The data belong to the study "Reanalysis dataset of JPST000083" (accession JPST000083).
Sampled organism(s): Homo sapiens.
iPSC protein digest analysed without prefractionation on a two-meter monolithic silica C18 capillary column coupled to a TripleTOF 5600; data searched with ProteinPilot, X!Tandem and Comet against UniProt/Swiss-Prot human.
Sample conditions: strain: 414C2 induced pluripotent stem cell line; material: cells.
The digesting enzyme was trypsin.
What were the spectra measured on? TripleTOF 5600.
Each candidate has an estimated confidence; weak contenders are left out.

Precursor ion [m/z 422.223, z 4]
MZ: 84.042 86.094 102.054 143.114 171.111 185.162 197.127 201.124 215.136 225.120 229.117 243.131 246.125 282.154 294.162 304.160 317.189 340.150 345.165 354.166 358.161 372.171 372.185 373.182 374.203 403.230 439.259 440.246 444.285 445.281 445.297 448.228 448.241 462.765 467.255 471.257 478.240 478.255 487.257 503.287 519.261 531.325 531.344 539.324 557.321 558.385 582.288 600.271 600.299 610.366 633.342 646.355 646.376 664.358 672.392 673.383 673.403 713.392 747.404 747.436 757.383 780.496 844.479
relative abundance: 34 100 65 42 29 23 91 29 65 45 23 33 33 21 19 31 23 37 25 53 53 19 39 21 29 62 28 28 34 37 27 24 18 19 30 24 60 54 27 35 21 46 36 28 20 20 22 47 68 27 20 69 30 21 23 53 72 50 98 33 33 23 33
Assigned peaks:
m/z 304.160: y2 +ER
m/z 403.230: y3 +V
m/z 531.325: y4 +K
m/z 646.355: y5 +D
m/z 747.404: y6 +T
m/z 374.203: y6^2+
m/z 282.154: y7^3+ +P
m/z 487.257: y8^2+ +E
m/z 243.131: b2 +EI
m/z 372.171: b3 +E
m/z 600.299: b5 +ID
m/z 478.240: y8-H2O^2+
m/z 225.120: b2-H2O
m/z 354.166: b3-H2O
m/z 467.255: b4-H2O
m/z 582.288: b5-H2O
m/z 102.054: a1
m/z 215.136: a2
m/z 340.150: int(EID-H2O)
m/z 358.161: int(EID)
m/z 86.094: imm L/I
Sequence: EIEIDIEPTDKVER
Assignment confidence: 99%
Not ruled out: n/a
PTMs: none
Molecular formula: C72H120N18O28
Monoisotopic mass: 1684.8519 Da
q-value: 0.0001
Measured neutral mass: 1684.863 Da